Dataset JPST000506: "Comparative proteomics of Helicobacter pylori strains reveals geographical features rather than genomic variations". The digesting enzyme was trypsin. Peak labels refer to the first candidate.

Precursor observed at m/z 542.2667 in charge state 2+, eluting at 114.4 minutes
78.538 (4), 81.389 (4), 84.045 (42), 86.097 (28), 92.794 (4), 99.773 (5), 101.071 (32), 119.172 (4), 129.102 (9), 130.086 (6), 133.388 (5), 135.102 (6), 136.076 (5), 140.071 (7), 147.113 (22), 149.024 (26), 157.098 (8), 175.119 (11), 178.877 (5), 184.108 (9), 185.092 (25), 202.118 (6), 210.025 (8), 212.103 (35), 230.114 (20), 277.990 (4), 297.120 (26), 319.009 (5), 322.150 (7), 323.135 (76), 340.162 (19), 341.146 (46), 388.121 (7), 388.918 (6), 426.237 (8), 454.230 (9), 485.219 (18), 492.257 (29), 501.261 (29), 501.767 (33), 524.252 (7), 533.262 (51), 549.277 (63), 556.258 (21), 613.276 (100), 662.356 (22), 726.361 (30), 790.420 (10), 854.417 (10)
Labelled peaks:
Imm-Q-NH3: 84.045
Imm-L/I: 86.097
a1: 101.071
Imm-Y: 136.076
y1: 175.119
a2: 202.118
b2-H2O: 212.103
b2: 230.114
y2: 322.150
b3-H2O: 340.162
b3-NH3: 341.146
b4-NH3: 454.230
y3: 485.219
y4-CH4SO: 492.257
precursor-H2O 2+: 533.262
y5-CH4SO: 549.277
y4: 556.258
y5: 613.276
y6: 726.361
y7-CH4SO: 790.420
y7: 854.417
Call: QTQIGAYM(+15.99)R, probability 0.99
Modified residues: oxidation on M8
Chemical formula: C45H74N14O15S
Calculated mass: 1082.5179 Da
Precursor mass error: +0.9 ppm
Matched intensity: 61%
Bonds covered: 7 of 8
Residues the ladder does not order: Q1-T2